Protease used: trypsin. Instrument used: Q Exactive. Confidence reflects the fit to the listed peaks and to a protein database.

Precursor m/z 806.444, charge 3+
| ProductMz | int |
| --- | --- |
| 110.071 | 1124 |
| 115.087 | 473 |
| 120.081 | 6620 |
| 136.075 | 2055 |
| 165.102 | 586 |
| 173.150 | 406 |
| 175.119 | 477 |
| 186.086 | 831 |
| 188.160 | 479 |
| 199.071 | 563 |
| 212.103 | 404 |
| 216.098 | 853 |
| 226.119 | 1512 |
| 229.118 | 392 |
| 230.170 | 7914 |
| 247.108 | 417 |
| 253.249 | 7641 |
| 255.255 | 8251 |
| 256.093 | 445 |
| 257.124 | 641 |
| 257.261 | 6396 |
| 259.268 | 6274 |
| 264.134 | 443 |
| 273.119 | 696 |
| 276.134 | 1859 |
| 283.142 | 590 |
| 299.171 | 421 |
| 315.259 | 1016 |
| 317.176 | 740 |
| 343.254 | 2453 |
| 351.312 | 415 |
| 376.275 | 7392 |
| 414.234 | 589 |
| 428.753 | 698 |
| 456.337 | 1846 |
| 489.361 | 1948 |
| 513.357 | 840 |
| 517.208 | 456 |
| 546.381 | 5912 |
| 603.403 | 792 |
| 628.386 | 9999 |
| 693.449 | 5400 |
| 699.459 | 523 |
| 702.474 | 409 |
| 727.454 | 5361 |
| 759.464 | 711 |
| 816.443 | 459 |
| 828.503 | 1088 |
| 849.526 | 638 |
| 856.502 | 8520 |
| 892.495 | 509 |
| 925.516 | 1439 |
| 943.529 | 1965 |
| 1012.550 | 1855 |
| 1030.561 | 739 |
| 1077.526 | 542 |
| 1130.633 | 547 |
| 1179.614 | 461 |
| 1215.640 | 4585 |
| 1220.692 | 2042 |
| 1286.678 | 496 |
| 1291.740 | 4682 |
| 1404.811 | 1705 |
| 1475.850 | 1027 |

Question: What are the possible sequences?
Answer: (+229.16)-LIGDVESSQGAFQYFGLK(+229.16)
Chance of being right: 99%
Runners-up: none

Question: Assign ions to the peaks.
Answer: 376.28: y1; 489.36: y2; 546.38: y3; 693.45: y4; 343.25: b1; 456.34: b2; 513.36: b3; 628.39: b4; 727.45: b5; 856.50: b6; 943.53: b7; 1030.56: b8; 1215.64: b10; 1286.68: b11; 925.52: b7-H2O; 1012.55: b8-H2O; 315.26: a1; 699.46: a5; 828.50: a6; 186.09: internal-QG; 216.10: internal-SQ; 229.12: internal-VE; 257.12: internal-QGA; 273.12: internal-SQG; 276.13: internal-FQ; 120.08: imm. F; 136.08: imm. Y; 230.17: intact tag

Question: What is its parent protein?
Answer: Protein disulfide-isomerase (KIW84_052612, A0A9D4WP68, Pisum sativum), residues 304 to 321; number of other genes with the same peptide: 1.